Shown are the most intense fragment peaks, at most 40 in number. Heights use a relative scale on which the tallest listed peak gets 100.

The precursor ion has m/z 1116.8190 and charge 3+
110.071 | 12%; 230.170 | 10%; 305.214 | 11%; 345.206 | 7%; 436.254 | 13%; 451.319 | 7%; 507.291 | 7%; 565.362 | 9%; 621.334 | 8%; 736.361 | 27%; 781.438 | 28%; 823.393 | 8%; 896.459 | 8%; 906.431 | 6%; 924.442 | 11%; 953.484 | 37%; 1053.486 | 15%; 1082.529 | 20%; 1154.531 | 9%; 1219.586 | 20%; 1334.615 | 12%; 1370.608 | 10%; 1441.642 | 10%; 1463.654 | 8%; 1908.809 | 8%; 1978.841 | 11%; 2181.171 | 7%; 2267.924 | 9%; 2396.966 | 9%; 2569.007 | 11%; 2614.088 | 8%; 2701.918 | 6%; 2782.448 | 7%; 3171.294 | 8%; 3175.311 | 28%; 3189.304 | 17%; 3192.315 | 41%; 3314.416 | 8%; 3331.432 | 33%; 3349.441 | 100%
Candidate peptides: {"[TMTpro]-MANDSTETSEAGEEEEDHEGDSENK[TMTpro]": "very high"}
Formula: C120[13C]14H208N32[15N]4O61S
Calculated monoisotopic mass: 3347.4352 Da
Precursor mass error: -0.0 ppm
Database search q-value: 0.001
Protein: Vesicle amine transport 1-like (Vat1l, M0R3N4)
Residues: 386-410
Neutral mass: 3347.435 Da
Order not shown by the fragments: S9-E10, G12-E15, S22-E23
Assigned peaks: [(110.071, "imm(H)"), (305.214, "intact tag"), (436.254, "b1"), (451.319, "y1"), (507.291, "b2"), (565.362, "y2"), (621.334, "b3"), (736.361, "b4"), (781.438, "y4"), (823.393, "b5"), (896.459, "y5"), (906.431, "b6-H2O"), (924.442, "b6"), (953.484, "y6"), (1053.486, "b7"), (1082.529, "y7"), (1154.531, "b8"), (1219.586, "y8"), (1334.615, "y9"), (1370.608, "b10"), (1441.642, "b11"), (1463.654, "y10"), (1978.841, "y15")]

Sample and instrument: Sample species: Rattus norvegicus. Conditions of this sample: material: hippocampus; time: young adult (8 weeks old at start); tmt mix: ethanol gavage and water gavage rats; fraction: 23. Protease used: trypsin. Recorded on Q Exactive HF.